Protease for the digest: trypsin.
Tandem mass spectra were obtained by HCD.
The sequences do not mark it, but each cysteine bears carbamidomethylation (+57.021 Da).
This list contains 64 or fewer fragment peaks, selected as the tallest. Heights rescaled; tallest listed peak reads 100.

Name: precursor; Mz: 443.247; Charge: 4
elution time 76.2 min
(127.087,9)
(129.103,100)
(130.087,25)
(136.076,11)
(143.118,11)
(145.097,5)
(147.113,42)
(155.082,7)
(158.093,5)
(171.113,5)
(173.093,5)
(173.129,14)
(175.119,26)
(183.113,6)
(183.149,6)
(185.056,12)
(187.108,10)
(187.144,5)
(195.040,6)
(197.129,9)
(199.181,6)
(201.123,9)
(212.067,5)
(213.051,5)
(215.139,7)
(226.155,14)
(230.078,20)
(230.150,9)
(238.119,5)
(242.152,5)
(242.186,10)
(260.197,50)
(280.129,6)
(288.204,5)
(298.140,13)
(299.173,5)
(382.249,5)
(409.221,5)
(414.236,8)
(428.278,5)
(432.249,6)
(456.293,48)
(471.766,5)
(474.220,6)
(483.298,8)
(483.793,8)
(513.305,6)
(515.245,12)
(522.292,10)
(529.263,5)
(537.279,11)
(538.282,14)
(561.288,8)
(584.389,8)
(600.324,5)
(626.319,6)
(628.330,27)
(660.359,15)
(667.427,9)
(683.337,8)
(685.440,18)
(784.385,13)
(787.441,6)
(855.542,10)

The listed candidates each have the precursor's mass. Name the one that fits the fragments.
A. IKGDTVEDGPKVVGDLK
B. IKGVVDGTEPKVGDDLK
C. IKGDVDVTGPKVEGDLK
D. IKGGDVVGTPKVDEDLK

Choice C (IKGDVDVTGPKVEGDLK).

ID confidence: near certain, 99%
Assignments:
mz,ion
147.113,y1
260.197,y2
432.249,y4
561.288,y5
660.359,y6
471.766,y9 2+
522.292,y10 2+
242.186,b2
414.236,b4
513.305,b5
628.330,b6
129.103,y1-H2O
130.087,y1-NH3
626.319,int. PKVEGD